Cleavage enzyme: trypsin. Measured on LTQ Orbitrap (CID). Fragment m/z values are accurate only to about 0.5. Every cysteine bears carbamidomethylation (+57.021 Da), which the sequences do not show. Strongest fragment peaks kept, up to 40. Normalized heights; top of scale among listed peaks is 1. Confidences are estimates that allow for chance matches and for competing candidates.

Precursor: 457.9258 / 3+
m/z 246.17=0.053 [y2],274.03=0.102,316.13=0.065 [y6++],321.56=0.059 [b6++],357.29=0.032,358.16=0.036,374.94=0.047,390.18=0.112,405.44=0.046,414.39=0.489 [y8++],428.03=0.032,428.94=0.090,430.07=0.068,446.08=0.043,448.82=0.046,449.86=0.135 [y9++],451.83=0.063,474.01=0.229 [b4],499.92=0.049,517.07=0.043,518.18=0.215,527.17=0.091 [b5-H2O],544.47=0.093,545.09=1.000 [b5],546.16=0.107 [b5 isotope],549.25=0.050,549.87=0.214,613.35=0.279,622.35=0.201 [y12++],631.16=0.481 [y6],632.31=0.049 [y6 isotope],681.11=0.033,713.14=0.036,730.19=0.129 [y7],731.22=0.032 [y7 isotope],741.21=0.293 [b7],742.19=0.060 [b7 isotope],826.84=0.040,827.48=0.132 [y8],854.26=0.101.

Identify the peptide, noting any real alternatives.
  ESRTAPVNATVVK (confidence 0.99)

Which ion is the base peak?
The ion b5 gives the peak at m/z 545.09; it corresponds to the first 5 residues (ESRTA), charge 1+.